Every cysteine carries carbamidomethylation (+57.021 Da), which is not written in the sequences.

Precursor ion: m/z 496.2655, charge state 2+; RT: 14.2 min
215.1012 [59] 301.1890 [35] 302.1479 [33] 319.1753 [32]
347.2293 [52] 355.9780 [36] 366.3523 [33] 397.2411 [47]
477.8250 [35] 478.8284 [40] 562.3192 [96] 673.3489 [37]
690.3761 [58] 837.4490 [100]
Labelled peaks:
- b(3), 302.1479
- y(2), 347.2293
- y(4), 562.3192
- y(5)-NH3, 673.3489
- y(5), 690.3761
- y(6), 837.4490
ID: GPFQSQK(+72.02)K
Confidence: likely
Alternatives: GPFQSQKK(+72.02), unlikely
Source protein: HMG box transcription factor BBX (BBX, Q8WY36); Organism: Homo sapiens

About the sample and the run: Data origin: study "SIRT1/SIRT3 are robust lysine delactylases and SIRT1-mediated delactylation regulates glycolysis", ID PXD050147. Species sampled: Homo sapiens. Conditions of this sample: strain: HepG2; material: cells; health: hepatoblastoma; genotype: wild type; extract: lysine lactylation peptide enrichment (pan anti-Kla). Protease: trypsin. The measurements used Q Exactive HF as the mass spectrometer and HCD for fragmentation.